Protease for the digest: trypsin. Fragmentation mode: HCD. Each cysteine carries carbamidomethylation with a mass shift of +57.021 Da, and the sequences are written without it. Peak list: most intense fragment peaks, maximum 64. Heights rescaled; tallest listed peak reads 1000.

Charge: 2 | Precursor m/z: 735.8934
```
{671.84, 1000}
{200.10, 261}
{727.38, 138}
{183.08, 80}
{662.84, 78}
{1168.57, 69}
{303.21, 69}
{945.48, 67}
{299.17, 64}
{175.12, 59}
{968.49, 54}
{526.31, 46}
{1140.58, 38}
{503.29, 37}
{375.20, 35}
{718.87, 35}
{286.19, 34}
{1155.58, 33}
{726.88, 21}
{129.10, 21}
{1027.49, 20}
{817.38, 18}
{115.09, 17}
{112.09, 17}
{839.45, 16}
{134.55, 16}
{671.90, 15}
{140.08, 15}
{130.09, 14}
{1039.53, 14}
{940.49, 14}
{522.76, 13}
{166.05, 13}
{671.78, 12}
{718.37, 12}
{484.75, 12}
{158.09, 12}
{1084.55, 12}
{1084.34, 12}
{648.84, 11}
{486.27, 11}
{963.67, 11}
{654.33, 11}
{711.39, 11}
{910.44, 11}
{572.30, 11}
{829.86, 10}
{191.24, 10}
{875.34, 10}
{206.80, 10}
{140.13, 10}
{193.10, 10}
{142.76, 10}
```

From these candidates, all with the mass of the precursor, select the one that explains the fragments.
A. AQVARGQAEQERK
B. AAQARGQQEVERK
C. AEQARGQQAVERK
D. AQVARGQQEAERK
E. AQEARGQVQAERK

D, that is, AQVARGQQEAERK. Totals of matched b and y ions: 9 for A, 4 for B, 4 for C, 13 for D and 8 for E.

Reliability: 99%
Assignments: b2 200.10, p-NH3++ 727.38, b2-NH3 183.08, b12++ 662.84, b11 1168.57, y2 303.21, y8 945.48, b3 299.17, b9 968.49, b5 526.31, a11 1140.58, y4 503.29, y2-NH3 286.19, y10-NH3 1155.58, p-H2O++ 726.88, y1-H2O 129.10, imm. R-NH3 112.09, b8 839.45, y1-NH3 130.09, b10 1039.53, a9 940.49, b9++ 484.75, y9-NH3 1084.55, y4-NH3 486.27, b12-NH3++ 654.33, b7 711.39